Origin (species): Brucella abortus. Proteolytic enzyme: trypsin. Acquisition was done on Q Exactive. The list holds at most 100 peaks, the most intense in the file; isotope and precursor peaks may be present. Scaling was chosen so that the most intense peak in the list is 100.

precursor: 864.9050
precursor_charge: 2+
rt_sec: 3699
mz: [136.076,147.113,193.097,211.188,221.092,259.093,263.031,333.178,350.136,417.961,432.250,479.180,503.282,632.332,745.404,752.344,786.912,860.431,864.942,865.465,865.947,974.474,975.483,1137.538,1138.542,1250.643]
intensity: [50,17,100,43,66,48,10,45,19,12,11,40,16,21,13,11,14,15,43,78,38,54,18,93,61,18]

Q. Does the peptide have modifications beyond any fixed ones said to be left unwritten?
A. No, none.

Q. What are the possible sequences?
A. GYEEIYNDIEAVGEK
Confidence: 99%

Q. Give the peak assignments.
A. Y immonium (136.076); y1 (147.113); a2 (193.097); b2 (221.092); int(EE) (259.093); y3 (333.178); b3 (350.136); y4 (432.250); b4 (479.180); y5 (503.282); y6 (632.332); y7 (745.404); y8 (860.431); y9 (974.474); y9 isotope (975.483); y10 (1137.538); y10 isotope (1138.542); y11 (1250.643)